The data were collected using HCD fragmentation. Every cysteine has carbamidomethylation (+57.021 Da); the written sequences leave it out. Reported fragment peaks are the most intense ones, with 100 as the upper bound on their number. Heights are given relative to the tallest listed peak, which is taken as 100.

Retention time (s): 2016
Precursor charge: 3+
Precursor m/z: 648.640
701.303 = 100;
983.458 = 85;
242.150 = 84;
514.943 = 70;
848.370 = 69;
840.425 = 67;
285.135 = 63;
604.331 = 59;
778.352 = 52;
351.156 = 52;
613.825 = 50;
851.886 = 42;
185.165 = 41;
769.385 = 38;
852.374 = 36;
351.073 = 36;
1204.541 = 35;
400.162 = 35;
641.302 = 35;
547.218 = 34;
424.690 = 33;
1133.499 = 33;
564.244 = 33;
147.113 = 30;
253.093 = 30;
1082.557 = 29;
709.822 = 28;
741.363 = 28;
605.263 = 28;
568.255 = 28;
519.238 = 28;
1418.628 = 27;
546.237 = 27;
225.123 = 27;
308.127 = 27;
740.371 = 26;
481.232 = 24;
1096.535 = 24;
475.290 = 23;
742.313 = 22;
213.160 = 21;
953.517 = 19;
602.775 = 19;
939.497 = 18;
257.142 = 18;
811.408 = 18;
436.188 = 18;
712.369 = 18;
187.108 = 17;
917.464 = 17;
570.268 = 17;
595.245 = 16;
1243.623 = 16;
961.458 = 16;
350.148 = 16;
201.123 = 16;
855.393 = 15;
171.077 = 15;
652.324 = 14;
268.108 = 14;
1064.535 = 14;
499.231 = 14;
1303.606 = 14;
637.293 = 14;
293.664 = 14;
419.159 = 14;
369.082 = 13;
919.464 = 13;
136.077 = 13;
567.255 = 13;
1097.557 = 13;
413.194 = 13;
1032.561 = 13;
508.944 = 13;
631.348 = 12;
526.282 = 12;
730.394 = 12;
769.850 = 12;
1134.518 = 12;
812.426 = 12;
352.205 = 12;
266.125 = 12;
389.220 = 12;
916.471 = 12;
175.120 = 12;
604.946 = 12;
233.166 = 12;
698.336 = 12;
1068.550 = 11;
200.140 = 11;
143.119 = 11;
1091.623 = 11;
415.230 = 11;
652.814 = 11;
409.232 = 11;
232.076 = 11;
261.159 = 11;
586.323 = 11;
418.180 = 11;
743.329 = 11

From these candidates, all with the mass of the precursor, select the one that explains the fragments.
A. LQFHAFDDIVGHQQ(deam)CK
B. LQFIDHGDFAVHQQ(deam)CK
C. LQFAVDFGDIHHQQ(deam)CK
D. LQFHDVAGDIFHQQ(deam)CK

D

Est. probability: 98%
Assigned peaks: y1+ (147.113) | y3+ (436.188) | y4+ (564.244) | y5+ (701.303) | y5++ (351.156) | y6+ (848.370) | y6++ (424.690) | y7+ (961.458) | y7++ (481.232) | y9+ (1133.499) | y9++ (567.255) | y10+ (1204.541) | y10++ (602.775) | y11+ (1303.606) | y12+ (1418.628) | y12++ (709.822) | y13++ (778.352) | y13+++ (519.238) | y14++ (851.886) | b2+ (242.150) | b3+ (389.220) | b4+ (526.282) | b5+ (641.302) | b6+ (740.371) | b7+ (811.408) | b9+ (983.458) | b10+ (1096.535) | b11+ (1243.623) | y3-NH3+ (419.159) | y4-H2O+ (546.237) | y4-NH3+ (547.218) | b2-NH3+ (225.123) | a10+ (1068.550) | int(IF-CO) (233.166) | int(HD) (253.093) | int(FH-CO) (257.142) | int(IF) (261.159) | int(HQ) (266.125) | int(FH) (285.135) | int(FHD) (400.162) | int(QFH) (413.194) | int(FHDV) (499.231)